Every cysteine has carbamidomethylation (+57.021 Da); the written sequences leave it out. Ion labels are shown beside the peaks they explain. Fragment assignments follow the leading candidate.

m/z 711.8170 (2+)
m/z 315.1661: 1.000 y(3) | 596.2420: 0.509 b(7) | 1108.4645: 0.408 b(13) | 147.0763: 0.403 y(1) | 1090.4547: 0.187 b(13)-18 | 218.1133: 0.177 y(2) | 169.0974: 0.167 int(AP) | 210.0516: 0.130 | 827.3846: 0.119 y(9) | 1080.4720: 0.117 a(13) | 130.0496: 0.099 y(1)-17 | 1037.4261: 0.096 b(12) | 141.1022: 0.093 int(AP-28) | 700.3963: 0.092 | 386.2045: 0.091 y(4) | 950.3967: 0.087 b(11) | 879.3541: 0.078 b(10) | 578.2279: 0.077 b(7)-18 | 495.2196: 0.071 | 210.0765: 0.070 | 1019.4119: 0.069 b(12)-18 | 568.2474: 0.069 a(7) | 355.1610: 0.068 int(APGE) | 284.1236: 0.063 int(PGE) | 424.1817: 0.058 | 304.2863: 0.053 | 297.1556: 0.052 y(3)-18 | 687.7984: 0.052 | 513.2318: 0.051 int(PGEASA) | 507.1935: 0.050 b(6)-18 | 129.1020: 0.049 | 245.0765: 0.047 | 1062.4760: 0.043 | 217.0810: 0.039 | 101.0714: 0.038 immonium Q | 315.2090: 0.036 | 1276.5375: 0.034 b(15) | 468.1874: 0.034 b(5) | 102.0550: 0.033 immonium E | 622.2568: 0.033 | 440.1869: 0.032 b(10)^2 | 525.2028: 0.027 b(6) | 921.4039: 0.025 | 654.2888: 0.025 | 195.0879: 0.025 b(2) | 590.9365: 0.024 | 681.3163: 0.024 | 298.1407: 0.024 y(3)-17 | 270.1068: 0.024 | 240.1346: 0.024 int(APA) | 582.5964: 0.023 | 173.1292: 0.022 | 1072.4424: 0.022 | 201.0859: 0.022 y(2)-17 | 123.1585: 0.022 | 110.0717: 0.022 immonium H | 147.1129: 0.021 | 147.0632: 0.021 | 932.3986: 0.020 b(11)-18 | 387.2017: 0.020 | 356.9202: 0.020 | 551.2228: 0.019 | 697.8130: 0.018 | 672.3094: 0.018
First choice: HGSDAGAPGEASAPAQ
Reliability: 99%
Chemical formula: C57H87N19O24; Theoretical neutral mass: 1421.6171 Da; Mass error: +1.6 ppm; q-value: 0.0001; Source protein: Lysine--tRNA ligase (TGGT1_205710, A0A125YM18); Position in protein: 643-658; Species: Toxoplasma gondii; Precursor neutral mass: 1421.619 Da

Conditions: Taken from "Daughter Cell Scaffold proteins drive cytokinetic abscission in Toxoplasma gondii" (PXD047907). The sample material stems from Toxoplasma gondii GT1. Experimental condition: material: tachyzoites. Cleavage enzyme: trypsin. Tandem mass spectra were obtained on Q Exactive.